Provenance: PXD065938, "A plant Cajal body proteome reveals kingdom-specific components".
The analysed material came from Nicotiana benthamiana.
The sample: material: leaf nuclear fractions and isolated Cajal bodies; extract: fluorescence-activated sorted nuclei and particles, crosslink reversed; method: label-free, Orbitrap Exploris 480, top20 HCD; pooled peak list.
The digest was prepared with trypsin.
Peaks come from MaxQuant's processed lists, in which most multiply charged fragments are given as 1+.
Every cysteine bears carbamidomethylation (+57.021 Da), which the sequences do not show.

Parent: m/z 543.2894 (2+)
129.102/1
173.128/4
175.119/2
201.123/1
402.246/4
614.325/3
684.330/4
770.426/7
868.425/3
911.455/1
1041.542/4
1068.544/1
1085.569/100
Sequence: TVDRPDVAGR
Match probability: 0.99
Chemical formula: C44H76N16O16
Calculated mass: 1084.5625 Da
Error: +1.6 ppm
Matched intensity: 95%
Backbone bonds with an ion: 5 of 9
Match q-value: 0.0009
Observed mass: 1084.564 Da
Ions assigned: 1085.57 = precursor, 770.43 = y7, 402.25 = y4, 684.33 = b6, 173.13 = a2, 614.33 = y6, 868.43 = y8-NH3, 175.12 = y1, 201.12 = b2, 911.46 = b9